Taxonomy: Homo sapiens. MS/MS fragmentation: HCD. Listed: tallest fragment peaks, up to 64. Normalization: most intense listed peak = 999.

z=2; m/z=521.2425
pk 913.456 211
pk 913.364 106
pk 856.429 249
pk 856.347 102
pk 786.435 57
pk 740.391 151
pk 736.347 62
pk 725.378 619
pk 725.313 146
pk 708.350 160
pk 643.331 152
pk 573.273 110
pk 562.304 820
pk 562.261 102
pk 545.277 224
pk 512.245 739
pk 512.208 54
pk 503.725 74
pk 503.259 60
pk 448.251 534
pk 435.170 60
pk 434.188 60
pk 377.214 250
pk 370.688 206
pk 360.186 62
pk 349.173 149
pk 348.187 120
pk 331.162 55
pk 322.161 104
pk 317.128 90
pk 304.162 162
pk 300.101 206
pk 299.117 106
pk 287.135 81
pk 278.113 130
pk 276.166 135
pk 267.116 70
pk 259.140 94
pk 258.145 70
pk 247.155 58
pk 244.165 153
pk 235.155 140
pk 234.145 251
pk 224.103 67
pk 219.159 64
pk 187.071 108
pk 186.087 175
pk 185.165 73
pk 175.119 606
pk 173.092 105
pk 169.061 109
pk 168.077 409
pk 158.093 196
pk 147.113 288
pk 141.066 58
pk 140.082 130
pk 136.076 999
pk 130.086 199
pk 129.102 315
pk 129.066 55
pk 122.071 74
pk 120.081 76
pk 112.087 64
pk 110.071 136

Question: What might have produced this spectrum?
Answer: QGMYNATTR - 0.99

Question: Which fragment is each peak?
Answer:
- 136.076: Imm-Y
- 175.119: y1
- 448.251: y4
- 168.077: b2-H2O
- 377.214: y3
- 300.101: b3-NH3
- 158.093: a2
- 186.087: b2
- 276.166: y2
- 278.113: internal YN
- 169.061: b2-NH3
- 299.117: b3-H2O
- 173.092: internal AT
- 259.140: y2-NH3
- 317.128: b3
- 287.135: internal NAT
- 112.087: Imm-R-NH3
- 360.186: y3-NH3